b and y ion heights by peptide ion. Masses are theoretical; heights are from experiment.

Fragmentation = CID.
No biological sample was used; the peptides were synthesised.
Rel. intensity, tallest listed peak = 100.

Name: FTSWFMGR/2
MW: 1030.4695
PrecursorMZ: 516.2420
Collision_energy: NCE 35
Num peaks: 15
175.119 3 y1
232.140 6 y2
249.123 25 b2
255.628 6 y4^2
336.155 1 b3
363.181 14 y3
392.184 8 y6^2
442.708 4 y7^2
510.249 49 y4
669.303 5 b5
696.329 20 y5
783.361 100 y6
800.344 4 b6
857.365 1 b7
884.408 5 y7

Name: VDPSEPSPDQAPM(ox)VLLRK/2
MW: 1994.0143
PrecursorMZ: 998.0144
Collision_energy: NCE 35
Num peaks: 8
642.361 1 y11^2
734.403 11 y13^2
872.539 2 y7
890.967 100 y16^2
924.395 2 b9
1071.634 5 y9
1283.714 2 y11
1467.799 4 y13

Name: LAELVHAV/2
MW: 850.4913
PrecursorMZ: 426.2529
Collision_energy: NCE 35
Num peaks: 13
185.128 43 b2
189.123 2 y2
314.171 21 b3
326.182 18 y3
334.192 3 y6^2
367.713 7 b7^2
369.711 1 y7^2
526.324 8 b5
538.335 25 y5
663.382 4 b6
667.377 100 y6
734.420 3 b7
738.414 13 y7

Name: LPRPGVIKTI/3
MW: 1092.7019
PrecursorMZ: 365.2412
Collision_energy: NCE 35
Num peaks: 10
233.150 1 y2
237.668 1 y4^2
310.698 2 b6^2
431.287 2 b8^2
442.290 4 y8^2
474.329 3 y4
481.811 11 b9^2
490.816 100 y9^2
521.319 1 b5
620.388 1 b6

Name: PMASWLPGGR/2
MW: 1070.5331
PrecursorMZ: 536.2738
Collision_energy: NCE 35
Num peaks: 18
175.119 4 y1
229.101 28 b2
232.140 1 y2
289.162 4 y3
300.138 22 b3
386.215 100 y4
387.170 29 b4
422.227 3 y8^2
487.747 6 y9^2
499.299 48 y5
573.249 19 b5
685.378 35 y6
686.333 56 b6
772.410 42 y7
783.386 4 b7
843.447 97 y8
897.429 3 b9
974.488 10 y9

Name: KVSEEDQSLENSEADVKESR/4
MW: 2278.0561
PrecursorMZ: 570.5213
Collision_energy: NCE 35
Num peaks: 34
228.171 2 b2
262.151 5 y2
309.682 11 y5^2
315.203 1 b3
344.661 1 b6^2
378.851 1 y10^3
391.194 4 y3
402.714 5 y7^2
408.690 9 b7^2
421.865 6 y11^3
444.245 6 b4
452.206 11 b8^2
459.560 27 y12^3
467.235 9 y8^2
488.571 18 y13^3
508.748 18 b9^2
510.751 17 y9^2
519.289 4 y4
531.257 7 y14^3
618.357 2 y5
630.291 5 b11^2
632.294 100 y11^2
673.807 4 b12^2
684.638 4 y18^3
688.315 45 b6
717.661 2 y19^3
732.352 54 y13^2
733.384 13 y6
796.382 2 y14^2
804.421 4 y7
816.373 9 b7
831.360 4 b15^2
903.405 12 b8
1016.490 4 b9

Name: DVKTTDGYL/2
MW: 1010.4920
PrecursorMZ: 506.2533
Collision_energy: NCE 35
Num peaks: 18
215.103 27 b2
295.165 9 y2
330.664 2 b6^2
343.198 10 b3
352.187 5 y3
359.174 8 b7^2
399.206 4 y7^2
440.706 48 b8^2
444.245 11 b4
448.740 6 y8^2
467.214 14 y4
545.293 12 b5
568.261 5 y5
660.320 9 b6
669.309 21 y6
717.341 16 b7
797.404 80 y7
880.405 100 b8

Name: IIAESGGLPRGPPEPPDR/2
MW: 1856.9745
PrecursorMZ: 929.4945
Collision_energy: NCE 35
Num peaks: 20
484.251 65 y4
497.788 1 b10^2
559.291 3 y10^2
615.833 2 y11^2
628.330 2 b7
644.344 1 y12^2
672.855 2 y13^2
710.347 1 y6
716.371 25 y14^2
741.414 2 b8
780.892 1 y15^2
807.400 10 y7
816.410 3 y16^2
864.421 14 y8
994.568 9 b10
1051.589 9 b11
1148.642 2 b12
1245.695 1 b13
1374.738 100 b14
1683.870 19 b17

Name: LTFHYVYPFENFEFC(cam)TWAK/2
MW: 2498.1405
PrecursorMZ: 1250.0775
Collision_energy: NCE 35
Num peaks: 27
499.266 4 b4
505.277 1 y4
662.330 15 b5
665.308 4 y5
761.398 26 b6
812.376 7 y6
924.461 38 b7
941.419 3 y7
1021.514 1 b8
1069.477 7 y16^2
1088.487 4 y8
1143.012 6 y17^2
1168.583 4 b9
1177.025 1 b18^2
1193.536 2 y18^2
1202.530 9 y9
1297.625 4 b10
1331.573 4 y10
1411.668 3 b11
1478.641 4 y11
1558.737 5 b12
1575.694 100 y12
1687.779 5 b13
1738.757 57 y13
1834.848 3 b14
1837.825 22 y14
1994.878 2 b15

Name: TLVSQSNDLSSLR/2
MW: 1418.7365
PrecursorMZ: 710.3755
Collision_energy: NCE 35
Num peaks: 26
215.139 15 b2
288.203 5 y2
314.207 19 b3
375.235 21 y3
401.239 7 b4
402.714 2 y7^2
462.267 43 y4
510.259 8 y9^2
529.298 10 b5
553.775 14 y10^2
575.351 15 y5
603.310 87 y11^2
616.330 6 b6
659.852 3 y12^2
690.378 14 y6
730.373 2 b7
804.421 29 y7
845.400 6 b8
891.453 81 y8
958.484 11 b9
1019.512 24 y9
1045.516 7 b10
1106.544 100 y10
1132.548 2 b11
1205.612 26 y11
1245.632 5 b12